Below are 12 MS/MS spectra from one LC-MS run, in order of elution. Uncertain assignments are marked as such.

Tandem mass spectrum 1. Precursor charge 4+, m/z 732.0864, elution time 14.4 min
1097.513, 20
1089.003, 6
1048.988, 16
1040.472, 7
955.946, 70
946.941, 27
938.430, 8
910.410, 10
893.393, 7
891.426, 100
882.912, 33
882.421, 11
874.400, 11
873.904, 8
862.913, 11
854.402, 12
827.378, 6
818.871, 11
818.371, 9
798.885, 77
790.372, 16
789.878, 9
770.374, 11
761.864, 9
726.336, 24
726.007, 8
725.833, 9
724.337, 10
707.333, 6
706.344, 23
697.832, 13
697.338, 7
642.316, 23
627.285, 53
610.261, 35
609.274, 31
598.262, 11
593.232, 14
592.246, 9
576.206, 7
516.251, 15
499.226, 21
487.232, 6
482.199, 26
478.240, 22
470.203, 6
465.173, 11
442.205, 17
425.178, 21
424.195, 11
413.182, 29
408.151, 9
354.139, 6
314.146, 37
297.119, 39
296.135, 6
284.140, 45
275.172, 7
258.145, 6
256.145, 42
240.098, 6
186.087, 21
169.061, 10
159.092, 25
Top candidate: unassigned

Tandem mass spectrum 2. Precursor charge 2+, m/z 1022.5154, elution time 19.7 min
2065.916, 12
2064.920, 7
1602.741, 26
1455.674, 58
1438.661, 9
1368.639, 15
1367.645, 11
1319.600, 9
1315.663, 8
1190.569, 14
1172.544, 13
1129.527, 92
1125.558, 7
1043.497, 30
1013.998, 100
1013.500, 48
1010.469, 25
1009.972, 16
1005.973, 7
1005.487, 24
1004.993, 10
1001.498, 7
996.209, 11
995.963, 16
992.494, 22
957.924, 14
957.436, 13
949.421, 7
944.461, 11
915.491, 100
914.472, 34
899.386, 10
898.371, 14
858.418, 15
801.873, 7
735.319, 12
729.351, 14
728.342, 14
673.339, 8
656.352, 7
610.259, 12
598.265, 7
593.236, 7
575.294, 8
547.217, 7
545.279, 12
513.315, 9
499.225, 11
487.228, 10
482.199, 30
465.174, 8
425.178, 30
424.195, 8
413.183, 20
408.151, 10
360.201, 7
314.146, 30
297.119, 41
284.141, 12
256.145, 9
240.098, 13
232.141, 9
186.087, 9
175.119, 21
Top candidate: SEGGRIEVWDH(cam)HAPQLR (very low); else SEGGRIEVWDHH(cam)APQLR (very low)
Fragment annotation for the first candidate: 175.119 (y1) | 487.228 (b5) | 513.315 (y4) | 729.351 (b7) | 914.472 (y15^2) | 915.491 (y7) | 1013.500 (precursor-18^2) | 1013.998 (precursor-17^2) | 1129.527 (b10) | 1315.663 (y10)

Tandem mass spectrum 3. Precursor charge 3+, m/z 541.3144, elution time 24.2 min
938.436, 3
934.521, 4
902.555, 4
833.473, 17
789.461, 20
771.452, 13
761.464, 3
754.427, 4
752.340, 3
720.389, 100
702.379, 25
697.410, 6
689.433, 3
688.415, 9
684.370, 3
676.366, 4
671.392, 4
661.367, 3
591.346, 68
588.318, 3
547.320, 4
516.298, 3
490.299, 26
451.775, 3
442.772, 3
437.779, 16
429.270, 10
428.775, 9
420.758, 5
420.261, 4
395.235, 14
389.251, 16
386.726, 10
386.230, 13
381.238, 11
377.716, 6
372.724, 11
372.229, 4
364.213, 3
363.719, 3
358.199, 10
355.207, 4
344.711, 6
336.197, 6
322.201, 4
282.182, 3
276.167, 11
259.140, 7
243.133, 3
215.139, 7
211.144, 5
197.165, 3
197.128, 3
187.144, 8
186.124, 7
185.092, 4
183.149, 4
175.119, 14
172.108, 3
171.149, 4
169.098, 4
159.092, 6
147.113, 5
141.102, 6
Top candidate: (cam)-KIKFNTLETTLTR (medium)
Fragment annotation: 141.102 (b2-18^2) | 175.119 (y1) | 186.124 (b1) | 187.144 (TL-28 internal) | 197.128 (TL-18 internal) | 215.139 (TL internal) | 243.133 (LE internal) | 259.140 (y2-17) | 276.167 (y2) | 282.182 (b2-17) | 336.197 (b5-17^2) | 344.711 (b5^2) | 372.229 (y3-17) | 386.230 (b6-18^2) | 389.251 (y3) | 395.235 (b6^2) | 442.772 (b7-18^2) | 451.775 (b7^2) | 490.299 (y4) | 516.298 (b8^2) | 591.346 (y5) | 671.392 (b5-17) | 688.415 (b5) | 702.379 (y6-18) | 720.389 (y6) | 761.464 (a6) | 771.452 (b6-18) | 789.461 (b6) | 833.473 (y7) | 902.555 (b7) | 934.521 (y8)

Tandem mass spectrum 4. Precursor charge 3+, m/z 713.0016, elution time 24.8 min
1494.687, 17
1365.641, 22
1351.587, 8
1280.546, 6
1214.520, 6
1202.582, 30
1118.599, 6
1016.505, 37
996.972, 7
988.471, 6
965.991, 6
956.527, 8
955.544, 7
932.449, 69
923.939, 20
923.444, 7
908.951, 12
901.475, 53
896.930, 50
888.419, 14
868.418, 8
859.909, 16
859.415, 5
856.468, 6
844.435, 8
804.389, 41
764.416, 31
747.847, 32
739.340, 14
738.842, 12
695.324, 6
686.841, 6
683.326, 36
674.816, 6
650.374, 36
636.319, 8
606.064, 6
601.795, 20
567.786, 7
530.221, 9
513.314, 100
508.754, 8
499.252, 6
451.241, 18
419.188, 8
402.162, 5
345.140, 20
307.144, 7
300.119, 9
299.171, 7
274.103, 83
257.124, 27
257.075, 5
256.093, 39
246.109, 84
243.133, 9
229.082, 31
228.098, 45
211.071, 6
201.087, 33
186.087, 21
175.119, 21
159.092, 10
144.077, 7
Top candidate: (cam)-SEAGQIEYWDHNHPQLR (fairly high)
Fragment annotation: 159.092 (imm W) | 175.119 (y1) | 186.087 (GQ internal) | 201.087 (EA internal) | 243.133 (IE internal) | 246.109 (a2) | 256.093 (b2-18) | 257.124 (AGQ internal) | 274.103 (b2) | 299.171 (GQI internal) | 345.140 (b3) | 402.162 (b4) | 451.241 (y7^2) | 508.754 (y8^2) | 513.314 (y4) | 530.221 (b5) | 601.795 (y9^2) | 650.374 (y5) | 674.816 (y10-17^2) | 683.326 (y10^2) | 738.842 (y11-18^2) | 739.340 (y11-17^2) | 747.847 (y11^2) | 764.416 (y6) | 804.389 (y12^2) | 859.415 (y13-18^2) | 859.909 (y13-17^2) | 868.418 (y13^2) | 888.419 (y14-17^2) | 896.930 (y14^2) | 901.475 (y7) | 923.444 (y15-18^2) | 923.939 (y15-17^2) | 932.449 (y15^2) | 996.972 (y16^2) | 1016.505 (y8) | 1202.582 (y9) | 1365.641 (y10) | 1494.687 (y11)

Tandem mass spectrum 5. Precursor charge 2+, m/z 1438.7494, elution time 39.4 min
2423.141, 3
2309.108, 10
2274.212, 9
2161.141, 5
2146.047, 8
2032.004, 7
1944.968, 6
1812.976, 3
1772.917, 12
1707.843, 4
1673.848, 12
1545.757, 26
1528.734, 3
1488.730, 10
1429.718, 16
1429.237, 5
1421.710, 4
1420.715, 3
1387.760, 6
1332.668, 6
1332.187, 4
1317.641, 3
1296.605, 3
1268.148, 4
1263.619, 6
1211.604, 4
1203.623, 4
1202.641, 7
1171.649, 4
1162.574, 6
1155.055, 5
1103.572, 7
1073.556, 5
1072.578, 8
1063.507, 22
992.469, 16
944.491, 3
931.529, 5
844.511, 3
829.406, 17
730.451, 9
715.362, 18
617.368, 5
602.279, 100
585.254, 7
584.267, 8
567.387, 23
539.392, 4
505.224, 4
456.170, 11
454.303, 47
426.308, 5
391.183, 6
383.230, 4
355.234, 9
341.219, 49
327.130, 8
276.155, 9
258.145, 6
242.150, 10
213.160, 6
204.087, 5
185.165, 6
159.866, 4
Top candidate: VIQLIYNSGDVKGPQTVAYNLPNDEK via the M+1 peak (high)
Fragment annotation: 185.165 (a2) | 213.160 (b2) | 242.150 (IQ internal) | 258.145 (y2-18) | 276.155 (y2) | 327.130 (PND internal) | 341.219 (b3) | 355.234 (IQL internal) | 391.183 (y3) | 426.308 (a4) | 454.303 (b4) | 456.170 (PNDE internal) | 505.224 (y4) | 539.392 (a5) | 567.387 (b5) | 584.267 (y5-18) | 585.254 (y5-17) | 602.279 (y5) | 715.362 (y6) | 730.451 (b6) | 829.406 (y7) | 931.529 (b8) | 992.469 (y8) | 1063.507 (y9) | 1103.572 (b10) | 1155.055 (y21^2) | 1162.574 (y10) | 1202.641 (b11) | 1211.604 (y22^2) | 1263.619 (y11) | 1268.148 (y23^2) | 1387.760 (b13) | 1429.237 (precursor-18^2) | 1488.730 (y13) | 1528.734 (y14-17) | 1545.757 (y14) | 1673.848 (y15) | 1772.917 (y16) | 1812.976 (b17) | 1944.968 (y18) | 2032.004 (y19) | 2146.047 (y20) | 2161.141 (b20) | 2274.212 (b21) | 2309.108 (y21)

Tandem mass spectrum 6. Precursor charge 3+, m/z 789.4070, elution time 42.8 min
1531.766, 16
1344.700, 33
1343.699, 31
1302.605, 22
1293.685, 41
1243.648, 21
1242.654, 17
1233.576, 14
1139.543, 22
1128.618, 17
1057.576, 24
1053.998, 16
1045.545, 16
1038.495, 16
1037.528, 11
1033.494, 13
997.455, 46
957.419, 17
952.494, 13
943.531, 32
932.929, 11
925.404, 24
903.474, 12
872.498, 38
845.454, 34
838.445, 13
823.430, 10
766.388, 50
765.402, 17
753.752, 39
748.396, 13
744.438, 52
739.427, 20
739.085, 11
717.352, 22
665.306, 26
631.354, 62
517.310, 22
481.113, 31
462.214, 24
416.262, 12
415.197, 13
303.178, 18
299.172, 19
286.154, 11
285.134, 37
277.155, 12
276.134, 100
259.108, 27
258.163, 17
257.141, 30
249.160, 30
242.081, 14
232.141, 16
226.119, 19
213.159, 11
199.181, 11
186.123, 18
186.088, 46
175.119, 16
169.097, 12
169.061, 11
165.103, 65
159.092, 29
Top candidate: FQWVEFK(cm)TNANAQINTLAGR (medium)
Fragment annotation: 159.092 (imm W) | 175.119 (y1) | 232.141 (y2) | 259.108 (b2-17) | 276.134 (b2) | 286.154 (y3-17) | 303.178 (y3) | 415.197 (WVE internal) | 416.262 (y4) | 462.214 (b3) | 517.310 (y5) | 631.354 (y6) | 744.438 (y7) | 765.402 (y14^2) | 872.498 (y8) | 943.531 (y9) | 1037.528 (y18-17^2) | 1057.576 (y10) | 1128.618 (y11) | 1242.654 (y12) | 1243.648 (y12 M+1) | 1343.699 (y13) | 1344.700 (y13 M+1)

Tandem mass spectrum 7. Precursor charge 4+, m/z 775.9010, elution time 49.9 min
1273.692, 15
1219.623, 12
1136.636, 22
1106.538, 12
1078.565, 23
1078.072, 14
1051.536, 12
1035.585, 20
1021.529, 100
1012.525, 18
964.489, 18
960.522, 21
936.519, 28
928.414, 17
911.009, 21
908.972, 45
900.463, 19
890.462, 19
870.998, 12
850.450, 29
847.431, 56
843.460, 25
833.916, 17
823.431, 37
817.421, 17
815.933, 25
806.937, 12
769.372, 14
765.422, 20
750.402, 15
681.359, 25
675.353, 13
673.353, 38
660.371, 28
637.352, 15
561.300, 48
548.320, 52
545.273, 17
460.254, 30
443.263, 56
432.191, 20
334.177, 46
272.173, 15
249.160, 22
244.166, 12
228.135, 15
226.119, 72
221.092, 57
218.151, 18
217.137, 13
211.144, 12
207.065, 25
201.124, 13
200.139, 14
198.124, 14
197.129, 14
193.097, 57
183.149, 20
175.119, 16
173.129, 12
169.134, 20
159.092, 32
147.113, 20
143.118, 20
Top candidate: GYLYSGGM(ox)VLPQWTANAHTVLYVTGGQAK via the M+2 peak (high)
Fragment annotation: 147.113 (y1) | 159.092 (imm W) | 183.149 (LP-28 internal) | 193.097 (a2) | 198.124 (PQ-28 internal) | 200.139 (y2-18) | 201.124 (y2-17) | 211.144 (LP internal) | 218.151 (y2) | 221.092 (b2) | 226.119 (PQ internal) | 334.177 (b3) | 460.254 (y5) | 561.300 (y6) | 637.352 (y12^2) | 660.371 (y7) | 681.359 (y19^3) | 815.933 (y16^2) | 823.431 (y8) | 900.463 (y17-17^2) | 908.972 (y17^2) | 936.519 (y9) | 964.489 (y18-17^2) | 1012.525 (y19-18^2) | 1021.529 (y19^2) | 1035.585 (y10) | 1078.072 (y20^2) | 1078.565 (y20^2 M+1) | 1136.636 (y11) | 1273.692 (y12)

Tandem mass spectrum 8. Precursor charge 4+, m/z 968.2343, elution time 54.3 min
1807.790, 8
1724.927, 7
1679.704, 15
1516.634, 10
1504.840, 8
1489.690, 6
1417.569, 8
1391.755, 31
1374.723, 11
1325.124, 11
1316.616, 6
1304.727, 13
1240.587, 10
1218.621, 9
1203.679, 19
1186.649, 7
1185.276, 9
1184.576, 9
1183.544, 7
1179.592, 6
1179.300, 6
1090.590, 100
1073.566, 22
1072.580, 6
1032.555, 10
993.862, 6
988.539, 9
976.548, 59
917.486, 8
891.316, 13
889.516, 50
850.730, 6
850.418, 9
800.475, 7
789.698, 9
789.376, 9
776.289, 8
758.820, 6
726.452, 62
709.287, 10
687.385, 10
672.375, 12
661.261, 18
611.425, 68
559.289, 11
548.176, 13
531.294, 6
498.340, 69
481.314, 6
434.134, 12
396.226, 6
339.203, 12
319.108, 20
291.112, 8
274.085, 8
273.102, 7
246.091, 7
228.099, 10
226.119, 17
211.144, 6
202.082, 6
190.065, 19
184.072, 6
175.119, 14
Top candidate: (cam)-C(cam)TDNLDDPSRADVYKPQLGYISTLNSYDLPILR (medium)
Fragment annotation: 175.119 (y1) | 184.072 (NS-18 internal) | 190.065 (a1) | 202.082 (NS internal) | 211.144 (LP internal) | 226.119 (PQ internal) | 291.112 (a2) | 319.108 (b2) | 339.203 (PQL internal) | 396.226 (PQLG internal) | 434.134 (b3) | 481.314 (y4-17) | 498.340 (y4) | 548.176 (b4) | 559.289 (PQLGY internal) | 611.425 (y5) | 661.261 (b5) | 672.375 (PQLGYI internal) | 709.287 (b12^2) | 726.452 (y6) | 758.820 (b13^2) | 776.289 (b6) | 889.516 (y7) | 891.316 (b7) | 976.548 (y8) | 993.862 (y26^3) | 1072.580 (y9-18) | 1073.566 (y9-17) | 1090.590 (y9) | 1183.544 (b20^2) | 1186.649 (y10-17) | 1203.679 (y10) | 1304.727 (y11) | 1325.124 (b23-18^2) | 1374.723 (y12-17) | 1391.755 (y12) | 1417.569 (b12) | 1504.840 (y13) | 1516.634 (b13) | 1679.704 (b14) | 1724.927 (y15) | 1807.790 (b15)

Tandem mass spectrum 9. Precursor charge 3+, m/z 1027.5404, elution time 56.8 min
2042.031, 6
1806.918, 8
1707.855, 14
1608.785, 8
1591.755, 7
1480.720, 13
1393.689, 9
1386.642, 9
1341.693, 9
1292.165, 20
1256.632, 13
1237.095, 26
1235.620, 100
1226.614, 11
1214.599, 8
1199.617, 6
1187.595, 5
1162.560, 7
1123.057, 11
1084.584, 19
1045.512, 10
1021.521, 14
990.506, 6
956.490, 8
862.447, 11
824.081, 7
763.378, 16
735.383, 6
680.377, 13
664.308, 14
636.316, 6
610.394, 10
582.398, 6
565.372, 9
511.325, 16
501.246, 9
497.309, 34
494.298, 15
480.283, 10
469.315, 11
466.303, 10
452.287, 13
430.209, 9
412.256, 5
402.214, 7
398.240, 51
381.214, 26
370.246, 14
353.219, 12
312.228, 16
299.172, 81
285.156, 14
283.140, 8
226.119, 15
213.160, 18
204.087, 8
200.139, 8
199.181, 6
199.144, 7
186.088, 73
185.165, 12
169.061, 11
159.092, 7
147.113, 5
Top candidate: GQLVVIPQGFAYVVQSHGN(deam)KFEWISFK via the M+1 peak (fairly high)
Fragment annotation: 147.113 (y1) | 159.092 (imm W) | 169.061 (b2-17) | 185.165 (LV-28 internal) | 186.088 (b2) | 199.144 (VV internal) | 213.160 (LV internal) | 226.119 (PQ internal) | 283.140 (PQG internal) | 299.172 (b3) | 312.228 (LVV internal) | 370.246 (a4) | 381.214 (y3) | 398.240 (b4) | 430.209 (PQGF internal) | 469.315 (a5) | 480.283 (b5-17) | 494.298 (y4) | 497.309 (b5) | 501.246 (PQGFA internal) | 582.398 (a6) | 610.394 (b6) | 664.308 (PQGFAY internal) | 680.377 (y5) | 956.490 (y7) | 1084.584 (y8) | 1123.057 (y19^2) | 1199.617 (y9) | 1226.614 (y21-18^2) | 1235.620 (y21^2) | 1256.632 (y10) | 1292.165 (y22^2) | 1341.693 (y23^2) | 1393.689 (y11) | 1480.720 (y12) | 1591.755 (y13-17) | 1608.785 (y13) | 1707.855 (y14) | 1806.918 (y15)

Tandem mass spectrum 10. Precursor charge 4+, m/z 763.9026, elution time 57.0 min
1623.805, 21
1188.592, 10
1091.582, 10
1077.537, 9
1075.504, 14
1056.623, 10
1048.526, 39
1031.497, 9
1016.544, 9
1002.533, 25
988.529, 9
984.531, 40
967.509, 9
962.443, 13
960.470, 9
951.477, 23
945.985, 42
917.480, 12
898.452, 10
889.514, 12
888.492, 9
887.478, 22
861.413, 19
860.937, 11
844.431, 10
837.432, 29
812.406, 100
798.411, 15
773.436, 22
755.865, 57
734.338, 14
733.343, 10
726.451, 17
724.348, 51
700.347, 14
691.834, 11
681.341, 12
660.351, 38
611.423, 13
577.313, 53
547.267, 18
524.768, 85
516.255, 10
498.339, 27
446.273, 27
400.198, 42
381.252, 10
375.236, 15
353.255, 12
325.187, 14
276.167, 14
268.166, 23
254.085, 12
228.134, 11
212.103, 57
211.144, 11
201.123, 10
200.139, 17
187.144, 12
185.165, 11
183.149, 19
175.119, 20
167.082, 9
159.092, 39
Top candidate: VYHFWQVDLGHQLPIGLPNIM(ox)MAVTR via the M+1 peak (fairly high)
Fragment annotation: 159.092 (imm W) | 175.119 (y1) | 183.149 (LP-28 internal) | 200.139 (QV-28 internal) | 201.123 (VT internal) | 211.144 (LP internal) | 212.103 (PN internal) | 228.134 (QV internal) | 268.166 (PIG internal) | 276.167 (y2) | 325.187 (LPN internal) | 375.236 (y3) | 381.252 (LPIG internal) | 400.198 (b3) | 446.273 (y4) | 516.255 (y9-17^2) | 524.768 (y9^2) | 547.267 (b4) | 577.313 (y5) | 660.351 (y6-64) | 691.834 (b11^2) | 724.348 (y6) | 733.343 (b5) | 755.865 (b12^2) | 773.436 (y7-64) | 812.406 (b13^2) | 837.432 (y7) | 860.937 (b14^2) | 861.413 (b6) | 887.478 (y8-64) | 917.480 (b15^2) | 945.985 (b16^2) | 951.477 (y8) | 960.470 (b7) | 984.531 (y9-64) | 1002.533 (b17^2) | 1031.497 (y9-17) | 1048.526 (y9) | 1075.504 (b8) | 1188.592 (b9) | 1623.805 (b13)

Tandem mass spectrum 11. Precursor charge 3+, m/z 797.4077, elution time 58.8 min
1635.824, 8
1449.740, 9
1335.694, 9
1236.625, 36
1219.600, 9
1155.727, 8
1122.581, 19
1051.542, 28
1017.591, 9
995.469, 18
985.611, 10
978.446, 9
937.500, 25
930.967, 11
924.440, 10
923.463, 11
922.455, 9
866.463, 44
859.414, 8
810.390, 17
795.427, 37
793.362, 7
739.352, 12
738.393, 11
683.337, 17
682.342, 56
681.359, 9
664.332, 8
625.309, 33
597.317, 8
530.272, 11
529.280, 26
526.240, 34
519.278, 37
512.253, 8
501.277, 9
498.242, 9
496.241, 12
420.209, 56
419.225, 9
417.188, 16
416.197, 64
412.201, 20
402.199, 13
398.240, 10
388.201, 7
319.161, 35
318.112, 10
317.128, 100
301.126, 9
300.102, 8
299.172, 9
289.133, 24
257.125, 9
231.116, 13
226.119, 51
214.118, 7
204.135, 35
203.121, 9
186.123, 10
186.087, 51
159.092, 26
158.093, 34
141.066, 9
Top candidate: NAMVLPQWNVNANAALYVTN(deam)GK via the M+1 peak (fairly high)
Fragment annotation: 158.093 (a2) | 159.092 (imm W) | 186.087 (b2) | 186.123 (y2-18) | 203.121 (MV-28 internal) | 204.135 (y2) | 214.118 (NV internal) | 226.119 (PQ internal) | 231.116 (MV internal) | 257.125 (ANA internal) | 289.133 (a3) | 300.102 (b3-17) | 317.128 (b3) | 319.161 (y3) | 388.201 (a4) | 402.199 (y4-18) | 412.201 (PQW internal) | 416.197 (b4) | 420.209 (y4) | 512.253 (b5-17) | 519.278 (y5) | 526.240 (PQWN internal) | 529.280 (b5) | 625.309 (PQWNV internal) | 664.332 (y6-18) | 682.342 (y6) | 739.352 (PQWNVN internal) | 795.427 (y7) | 866.463 (y8) | 922.455 (b8-18) | 923.463 (b8-18 M+1) | 930.967 (y17^2) | 937.500 (y9) | 1051.542 (y10) | 1122.581 (y11) | 1219.600 (y12-17) | 1236.625 (y12) | 1335.694 (y13) | 1449.740 (y14) | 1635.824 (y15)

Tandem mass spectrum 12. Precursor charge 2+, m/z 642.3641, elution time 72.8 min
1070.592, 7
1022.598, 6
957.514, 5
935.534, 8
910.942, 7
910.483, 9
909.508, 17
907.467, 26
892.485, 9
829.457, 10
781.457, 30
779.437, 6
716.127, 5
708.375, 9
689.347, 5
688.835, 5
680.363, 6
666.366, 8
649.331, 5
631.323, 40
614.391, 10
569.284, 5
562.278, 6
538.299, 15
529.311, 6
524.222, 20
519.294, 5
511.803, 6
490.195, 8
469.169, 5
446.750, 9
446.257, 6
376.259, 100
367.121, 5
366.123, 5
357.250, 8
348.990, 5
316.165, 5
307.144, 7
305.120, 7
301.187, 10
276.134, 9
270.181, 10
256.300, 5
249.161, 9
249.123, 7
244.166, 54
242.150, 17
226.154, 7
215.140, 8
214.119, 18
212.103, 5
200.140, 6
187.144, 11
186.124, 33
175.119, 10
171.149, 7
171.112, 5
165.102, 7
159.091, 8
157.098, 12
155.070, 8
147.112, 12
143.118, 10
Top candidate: (cam)-GVLQGNAMVLPK (medium)
Fragment annotation: 147.112 (y1) | 186.124 (a2) | 214.119 (b2) | 226.154 (y2-18) | 244.166 (y2) | 357.250 (y3) | 829.457 (y8) | 957.514 (y9) | 1070.592 (y10)

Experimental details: The sample is from Arabidopsis thaliana. The study follows total protein levels in Arabidopsis seeds at five physiological stages of germination: dry seed and 6, 26, 48 and 72 hours after imbibition, each in three biological replicates. The proteome was compared with total and polysome-associated mRNA from the same extracts to test whether changes in polysome association precede changes in protein abundance. Freeze-dried seeds extracted in Tris/sucrose/KCl/MgCl2 buffer with cycloheximide and chloramphenicol; chloroform/methanol precipitation; tryptic digest; Oasis HLB SPE cleanup; nanoAcquity 2-D UPLC coupled to Q Exactive HF. Digest: trypsin. Mass spectrometer Q Exactive HF, fragmentation HCD.